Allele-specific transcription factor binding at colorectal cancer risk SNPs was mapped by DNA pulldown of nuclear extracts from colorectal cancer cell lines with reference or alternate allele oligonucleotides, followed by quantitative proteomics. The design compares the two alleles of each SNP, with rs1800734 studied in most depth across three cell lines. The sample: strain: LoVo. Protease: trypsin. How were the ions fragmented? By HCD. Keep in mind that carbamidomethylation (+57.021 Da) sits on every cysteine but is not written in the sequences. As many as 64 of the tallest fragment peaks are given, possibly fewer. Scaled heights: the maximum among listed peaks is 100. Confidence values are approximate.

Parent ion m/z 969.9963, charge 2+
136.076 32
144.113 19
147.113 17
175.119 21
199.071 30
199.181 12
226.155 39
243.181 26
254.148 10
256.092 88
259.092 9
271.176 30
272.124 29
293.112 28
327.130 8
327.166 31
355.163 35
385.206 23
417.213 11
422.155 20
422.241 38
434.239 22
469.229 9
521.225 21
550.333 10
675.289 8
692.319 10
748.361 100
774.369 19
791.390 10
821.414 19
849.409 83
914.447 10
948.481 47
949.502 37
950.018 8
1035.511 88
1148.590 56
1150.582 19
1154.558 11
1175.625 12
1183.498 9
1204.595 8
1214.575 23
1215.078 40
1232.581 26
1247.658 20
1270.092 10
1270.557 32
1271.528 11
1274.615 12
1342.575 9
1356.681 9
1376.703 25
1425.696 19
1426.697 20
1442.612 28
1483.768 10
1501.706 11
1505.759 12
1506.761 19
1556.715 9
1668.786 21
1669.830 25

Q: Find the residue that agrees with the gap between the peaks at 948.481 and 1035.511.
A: The residue mass of serine (S) is 87.032, which matches the gap of 87.030.

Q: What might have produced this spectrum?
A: (carb)-KVYEEVLSVTPNDGFAK [almost certain]

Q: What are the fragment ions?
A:
- immonium Y, 136.076
- a1, 144.113
- y1, 147.113
- a2, 243.181
- b2-NH3, 254.148
- internal EE, 259.092
- b2, 271.176
- internal YE, 293.112
- internal PND, 327.130
- internal SVTP, 385.206
- b3-NH3, 417.213
- internal YEE, 422.155
- y4, 422.241
- b3, 434.239
- internal VYEE, 521.225
- b5-NH3, 675.289
- b5, 692.319
- y7, 748.361
- b6-NH3, 774.369
- b6, 791.390
- y8, 849.409
- y9, 948.481
- y10, 1035.511
- y11, 1148.590
- y12, 1247.658
- y13, 1376.703
- y14, 1505.759
- y14 13C, 1506.761
- y15, 1668.786

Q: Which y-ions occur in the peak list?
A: y1, y4, y7, y8, y9, y10, y11, y12, y13, y14 and y15.